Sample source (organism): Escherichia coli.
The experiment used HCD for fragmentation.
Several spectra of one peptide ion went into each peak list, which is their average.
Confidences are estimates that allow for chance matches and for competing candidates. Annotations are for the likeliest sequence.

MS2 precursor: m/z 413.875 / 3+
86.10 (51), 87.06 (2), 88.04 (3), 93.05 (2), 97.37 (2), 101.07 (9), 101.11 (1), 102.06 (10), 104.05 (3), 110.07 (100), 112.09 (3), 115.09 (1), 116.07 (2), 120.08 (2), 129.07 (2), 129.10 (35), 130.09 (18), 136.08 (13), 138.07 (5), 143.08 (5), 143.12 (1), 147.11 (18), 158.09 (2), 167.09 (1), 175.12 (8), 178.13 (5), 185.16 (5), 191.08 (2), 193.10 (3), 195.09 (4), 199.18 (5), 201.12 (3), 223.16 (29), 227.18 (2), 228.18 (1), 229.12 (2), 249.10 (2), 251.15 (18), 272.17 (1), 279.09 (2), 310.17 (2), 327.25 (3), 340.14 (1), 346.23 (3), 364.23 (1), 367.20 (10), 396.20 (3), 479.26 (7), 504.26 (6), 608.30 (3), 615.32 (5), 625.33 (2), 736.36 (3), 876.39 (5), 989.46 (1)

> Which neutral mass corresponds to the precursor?
Result 1238.603 Da; calc: (m/z − 1.00728) × 3.

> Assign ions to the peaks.
Imm-H (110.07); Imm-L/I (86.10); y1-H2O (129.10); a2 (223.16); b2 (251.15); y1-NH3 (130.09); y1 (147.11); Imm-Y (136.08); Imm-E (102.06); y3 (367.20); Imm-Q (101.07); b4 (479.26); y4 (504.26); internal IL-CO (199.18); y7 (876.39); internal HG (195.09); b6 (736.36); b5 (608.30); b3-H2O (346.23); internal LN(deam)-CO (201.12); y2 (310.17); internal IL (227.18); internal LN(deam) (229.12); b3 (364.23); y8 (989.46); internal HG-CO (167.09); Imm-K (101.11)

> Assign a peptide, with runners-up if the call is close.
HILN(deam)EQHGYK, probability 0.99

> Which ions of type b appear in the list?
b2, b3, b4, b5 and b6.